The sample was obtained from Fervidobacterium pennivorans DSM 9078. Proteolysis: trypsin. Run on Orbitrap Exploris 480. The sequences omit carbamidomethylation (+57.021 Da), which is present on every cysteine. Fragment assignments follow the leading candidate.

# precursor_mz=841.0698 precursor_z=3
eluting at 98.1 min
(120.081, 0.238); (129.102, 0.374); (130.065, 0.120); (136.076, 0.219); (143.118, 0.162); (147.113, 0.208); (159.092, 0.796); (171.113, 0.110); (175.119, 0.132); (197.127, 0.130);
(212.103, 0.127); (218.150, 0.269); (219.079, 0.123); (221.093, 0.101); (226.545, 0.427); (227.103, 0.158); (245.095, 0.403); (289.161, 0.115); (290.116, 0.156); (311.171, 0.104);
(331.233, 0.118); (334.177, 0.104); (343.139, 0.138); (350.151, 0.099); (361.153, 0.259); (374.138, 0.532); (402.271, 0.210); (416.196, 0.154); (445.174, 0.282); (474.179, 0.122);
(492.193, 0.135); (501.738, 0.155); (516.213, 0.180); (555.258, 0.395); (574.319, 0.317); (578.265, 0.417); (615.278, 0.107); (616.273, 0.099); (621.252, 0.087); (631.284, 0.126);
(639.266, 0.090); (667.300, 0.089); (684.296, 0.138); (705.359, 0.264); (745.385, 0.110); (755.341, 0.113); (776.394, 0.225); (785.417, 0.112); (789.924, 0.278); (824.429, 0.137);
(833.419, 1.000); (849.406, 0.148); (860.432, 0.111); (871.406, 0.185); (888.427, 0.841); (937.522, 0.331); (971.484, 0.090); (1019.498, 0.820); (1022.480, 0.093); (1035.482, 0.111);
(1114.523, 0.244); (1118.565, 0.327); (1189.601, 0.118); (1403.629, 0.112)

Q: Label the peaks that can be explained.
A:
147.113 → y1 +K
218.150 → y2 +A
331.233 → y3 +L
402.271 → y4 +A
574.319 → y6 +GD
705.359 → y7 +M
776.394 → y8 +A
833.419 → y9 +G
1019.498 → y10 +W
1118.565 → y11 +V
1189.601 → y12 +A
221.093 → b2 +YG
334.177 → b3 +L
578.265 → b5 +PM[Oxidation]
888.427 → b8 +PNV
1114.523 → b10 +PE
1403.629 → b13 +M[Oxidation]AA
129.102 → y1-H2O
501.738 → y10-NH3^2
824.429 → b8-CH4SO
871.406 → b8-NH3
860.432 → a8
143.118 → int GL-CO
171.113 → int GL
197.127 → int VP
212.103 → int PN
219.079 → int M[Oxidation]A
227.103 → int PE
245.095 → int PM[Oxidation]
290.116 → int M[Oxidation]AA
311.171 → int PNV
374.138 → int PEM[Oxidation]
445.174 → int PEM[Oxidation]A
516.213 → int PEM[Oxidation]AA
555.258 → int PM[Oxidation]PNV
615.278 → int PEM[Oxidation]AAV
136.076 → Imm-Y
159.092 → Imm-W

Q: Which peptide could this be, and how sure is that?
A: YGLPM[Oxidation]PNVPEM[Oxidation]AAVWGAMGDALAK
Confidence in the match: 99%

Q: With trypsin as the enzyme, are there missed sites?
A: Missed sites: 0.

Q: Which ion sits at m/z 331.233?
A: The peak at m/z 331.233 is assigned to y3, which represents the last 3 residues (LAK), charge 1+.